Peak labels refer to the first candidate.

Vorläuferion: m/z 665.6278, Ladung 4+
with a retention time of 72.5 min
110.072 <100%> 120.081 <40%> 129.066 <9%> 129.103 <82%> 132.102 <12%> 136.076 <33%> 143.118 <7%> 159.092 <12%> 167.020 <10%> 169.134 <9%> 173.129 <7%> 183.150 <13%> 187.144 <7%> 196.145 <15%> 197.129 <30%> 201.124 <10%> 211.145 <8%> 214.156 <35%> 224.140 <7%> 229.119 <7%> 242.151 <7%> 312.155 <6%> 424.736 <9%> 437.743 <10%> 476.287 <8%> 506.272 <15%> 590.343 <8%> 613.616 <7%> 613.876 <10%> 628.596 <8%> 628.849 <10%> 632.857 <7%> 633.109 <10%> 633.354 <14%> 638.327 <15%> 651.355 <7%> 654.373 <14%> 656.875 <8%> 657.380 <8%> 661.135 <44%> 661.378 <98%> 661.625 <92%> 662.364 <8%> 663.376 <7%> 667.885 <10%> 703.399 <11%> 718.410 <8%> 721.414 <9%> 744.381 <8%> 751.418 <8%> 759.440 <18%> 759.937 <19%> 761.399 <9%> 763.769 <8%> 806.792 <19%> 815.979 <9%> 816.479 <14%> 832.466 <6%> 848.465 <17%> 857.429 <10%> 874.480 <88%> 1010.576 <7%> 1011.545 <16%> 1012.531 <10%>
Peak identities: y1 (132.102); y7 (874.480); y7^2 (437.743); y8 (1011.545); y8^2 (506.272); y11^2 (667.885); y12^2 (718.410); y14^2 (832.466); y19^3 (763.769); y20^3 (806.792); b2 (242.151); b11^2 (663.376); y2-NH3 (229.119); b2-H2O (224.140); b11-H2O^2 (654.373); b13-H2O^2 (759.440); b13-NH3^2 (759.937); b14-H2O^2 (815.979); b14-NH3^2 (816.479); a2 (214.156); precursor-H2O^4 (661.135); precursor-NH3^4 (661.378); int. PL-CO (183.150); int. PL (211.145); immonium H (110.072); immonium F (120.081); precursor-NH3^4 M+1 (661.625)
Best candidate: QIEKLREVVETPLLHPERFVNL, probability 90%
PTMs: none | Elemental formula: C121H199N33O34 | Theoretical neutral mass: 2658.4857 Da | Precursor mass error: -1.4 ppm | Cleavages seen: 8 of 21 | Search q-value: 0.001 | Source protein: 26S proteasome regulatory subunit 7 (PSMC2, P35998) | Neutral mass: 2658.482 Da

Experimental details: Species in the dataset: Escherichia coli and Homo sapiens. The sample: strain: A549; material: cells. Note that the peptides were measured with no protease digestion. Spectra were acquired by HCD fragmentation; the instrument was Orbitrap Exploris 480.